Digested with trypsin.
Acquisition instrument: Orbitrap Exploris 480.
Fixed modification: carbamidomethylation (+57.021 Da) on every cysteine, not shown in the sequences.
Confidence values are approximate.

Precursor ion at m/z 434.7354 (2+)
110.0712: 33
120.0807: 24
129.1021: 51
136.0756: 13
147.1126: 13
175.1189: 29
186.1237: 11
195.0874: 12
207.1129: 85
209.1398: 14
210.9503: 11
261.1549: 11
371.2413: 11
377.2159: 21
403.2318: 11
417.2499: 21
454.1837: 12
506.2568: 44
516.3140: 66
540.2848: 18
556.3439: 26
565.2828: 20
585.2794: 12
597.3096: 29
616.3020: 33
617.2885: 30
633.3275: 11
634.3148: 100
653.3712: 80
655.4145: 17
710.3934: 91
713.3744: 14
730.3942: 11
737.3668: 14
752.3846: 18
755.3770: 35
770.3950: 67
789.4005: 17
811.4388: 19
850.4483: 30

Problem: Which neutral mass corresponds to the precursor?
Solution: Mass (neutral) 867.456 Da, computed as (m/z − 1.00728) × 2.

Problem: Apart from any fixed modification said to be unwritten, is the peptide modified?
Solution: No modifications to list.

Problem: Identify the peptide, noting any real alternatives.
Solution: GTHGVEIR
How sure: 0.85
Other possibilities: GTGHVEIR [0.10]

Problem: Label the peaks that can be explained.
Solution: 710.39 y6 | 516.31 y4 | 110.07 immonium H | 175.12 y1 | 417.25 y3 | 811.44 y7

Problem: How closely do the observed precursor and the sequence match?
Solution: Theoretical m/z 434.7354; mass error 0.0 ppm.